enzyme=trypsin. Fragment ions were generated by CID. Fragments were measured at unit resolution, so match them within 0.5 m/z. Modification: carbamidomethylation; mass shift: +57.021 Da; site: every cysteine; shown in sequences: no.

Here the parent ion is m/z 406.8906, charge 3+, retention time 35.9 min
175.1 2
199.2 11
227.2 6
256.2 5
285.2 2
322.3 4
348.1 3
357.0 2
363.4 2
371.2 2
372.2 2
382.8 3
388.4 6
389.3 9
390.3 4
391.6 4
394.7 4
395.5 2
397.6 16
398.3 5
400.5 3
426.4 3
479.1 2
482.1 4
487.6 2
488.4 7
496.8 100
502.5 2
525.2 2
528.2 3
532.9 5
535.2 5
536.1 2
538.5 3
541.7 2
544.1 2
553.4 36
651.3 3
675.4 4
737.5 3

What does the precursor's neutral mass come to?
A neutral mass of 1217.650 Da follows from (m/z − 1.00728) × 3.

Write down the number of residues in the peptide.
10 residues.

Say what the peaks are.
256.2 [y(2)], 651.3 [y(5)], 382.8 [y(6)++], 496.8 [y(8)++], 553.4 [y(9)++], 227.2 [b(2)], 532.9 [b(9)++], 199.2 [a(2)]

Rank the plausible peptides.
LLNNIHEETK[Label:13C(6)15N(2)]
Estimated probability: 0.99
Runners-up: none close

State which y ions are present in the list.
y2, y5, y6, y8 and y9.

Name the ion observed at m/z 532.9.
m/z: 532.9 | Ion: b(9)++ | Description: the first 9 residues (LLNNIHEET), charge 2+

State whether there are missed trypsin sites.
Missed cleavages: none.

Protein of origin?
Putative ABC transporter ATP-binding protein SAV2684 (SAV2684, Q99QV7), residues 187 to 196.